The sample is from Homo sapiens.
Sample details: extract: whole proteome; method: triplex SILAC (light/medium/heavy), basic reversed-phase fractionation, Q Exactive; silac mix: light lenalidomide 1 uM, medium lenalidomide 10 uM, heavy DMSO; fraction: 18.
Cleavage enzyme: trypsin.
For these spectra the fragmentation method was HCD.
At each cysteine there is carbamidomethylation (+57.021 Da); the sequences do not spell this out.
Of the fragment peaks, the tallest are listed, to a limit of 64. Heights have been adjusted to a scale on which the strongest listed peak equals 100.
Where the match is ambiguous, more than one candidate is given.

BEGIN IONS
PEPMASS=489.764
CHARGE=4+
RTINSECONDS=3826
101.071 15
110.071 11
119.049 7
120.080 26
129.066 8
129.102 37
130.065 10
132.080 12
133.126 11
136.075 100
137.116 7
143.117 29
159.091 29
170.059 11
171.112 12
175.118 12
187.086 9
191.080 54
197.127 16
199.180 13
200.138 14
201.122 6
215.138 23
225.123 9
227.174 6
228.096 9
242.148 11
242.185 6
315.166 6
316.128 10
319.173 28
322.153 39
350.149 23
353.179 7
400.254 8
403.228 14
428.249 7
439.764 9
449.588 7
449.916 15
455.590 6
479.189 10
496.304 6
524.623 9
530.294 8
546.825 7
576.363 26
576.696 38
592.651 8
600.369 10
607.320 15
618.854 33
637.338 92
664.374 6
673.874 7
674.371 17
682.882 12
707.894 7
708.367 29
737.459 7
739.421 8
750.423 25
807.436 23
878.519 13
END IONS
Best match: YWELQGSTLKIPHVER
Estimated probability: 0.99
Cleavages seen: 11 of 15
Species: Homo sapiens
Precursor neutral mass: 1955.027 Da
Order not fixed by the main ion series: Y1-W2, G6-S7, P12-H13, V14-E15
Peaks accounted for: y1 175.12, y3 403.23, y5 637.34, y5^2 319.17, y6 750.42, y7 878.52, y7^2 439.76, y8^2 496.30, y9^2 546.83, y11^2 618.85, y12^2 682.88, y12^3 455.59, y13^2 739.42, b2 350.15, b3 479.19, y12-18^2 673.87, y12-17^2 674.37, a2 322.15, internal TL-18 197.13, internal TL 215.14, internal LQ 242.15, internal LK 242.19, internal WE 316.13, immonium Q 101.07, immonium H 110.07, immonium Y 136.08, immonium W 159.09